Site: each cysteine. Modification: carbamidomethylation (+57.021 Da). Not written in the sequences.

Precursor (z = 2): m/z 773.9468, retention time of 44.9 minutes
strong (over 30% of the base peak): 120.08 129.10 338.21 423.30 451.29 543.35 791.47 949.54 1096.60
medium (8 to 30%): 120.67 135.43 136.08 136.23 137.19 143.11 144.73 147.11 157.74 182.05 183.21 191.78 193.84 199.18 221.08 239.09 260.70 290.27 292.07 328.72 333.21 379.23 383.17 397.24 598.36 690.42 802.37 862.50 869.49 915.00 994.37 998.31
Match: [Gln->pyro-Glu]-QILLFSATFPLSVK (high)
Molecular formula: C76H119N15O19 | Monoisotopic mass: 1545.8807 Da | Mass error: -1.0 ppm | Explained intensity: 65% | Backbone bonds with an ion: 9 of 13
Annotation: 147.11: y1; 333.21: y3; 543.35: y5; 690.42: y6; 791.47: y7; 862.50: y8; 949.54: y9; 1096.60: y10; 338.21: b3; 451.29: b4; 598.36: b5; 129.10: y1-H2O; 423.30: a4; 397.24: internal PLSV; 120.08: imm. F

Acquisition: Peptides were generated by digestion with trypsin. The instrument in this experiment was Orbitrap Fusion.